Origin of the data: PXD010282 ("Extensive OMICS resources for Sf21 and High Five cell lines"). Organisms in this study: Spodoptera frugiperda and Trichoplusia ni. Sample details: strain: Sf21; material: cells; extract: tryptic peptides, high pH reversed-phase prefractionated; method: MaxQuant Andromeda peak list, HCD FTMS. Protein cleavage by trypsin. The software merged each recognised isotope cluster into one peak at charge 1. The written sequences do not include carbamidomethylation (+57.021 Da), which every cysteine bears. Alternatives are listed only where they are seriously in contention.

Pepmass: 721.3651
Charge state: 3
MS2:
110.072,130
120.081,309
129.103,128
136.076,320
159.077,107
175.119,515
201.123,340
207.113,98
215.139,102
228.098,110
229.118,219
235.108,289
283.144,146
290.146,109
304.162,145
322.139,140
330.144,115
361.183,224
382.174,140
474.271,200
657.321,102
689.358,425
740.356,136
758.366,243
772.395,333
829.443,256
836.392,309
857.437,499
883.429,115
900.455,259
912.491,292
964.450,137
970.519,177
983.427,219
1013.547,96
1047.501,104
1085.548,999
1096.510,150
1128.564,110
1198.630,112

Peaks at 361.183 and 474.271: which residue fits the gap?
They sit 113.088 apart, and that matches leucine or isoleucine (L/I) (residue mass 113.084).

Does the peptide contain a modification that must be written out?
Yes. The peptide carries the following: oxidation on M12.

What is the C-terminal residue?
Arginine (R).

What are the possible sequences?
1. IEREETVIDLQM(ox)SQLADR (99%)

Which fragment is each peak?
175.12 y1 | 201.12 int(TV) | 215.14 a2 | 229.12 int(ID) | 290.15 y2 | 361.18 y3 | 474.27 y4 | 657.32 b5 | 689.36 y6 | 740.36 b6-H2O | 758.37 b6 | 772.40 y7-CH4SO | 829.44 a7 | 836.39 y7 | 857.44 b7 | 900.46 y8-CH4SO | 964.45 y8 | 970.52 b8 | 1085.55 b9 | 1128.56 y10-CH4SO | 1198.63 b10

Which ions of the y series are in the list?
y1, y2, y3, y4, y6, y7 and y8.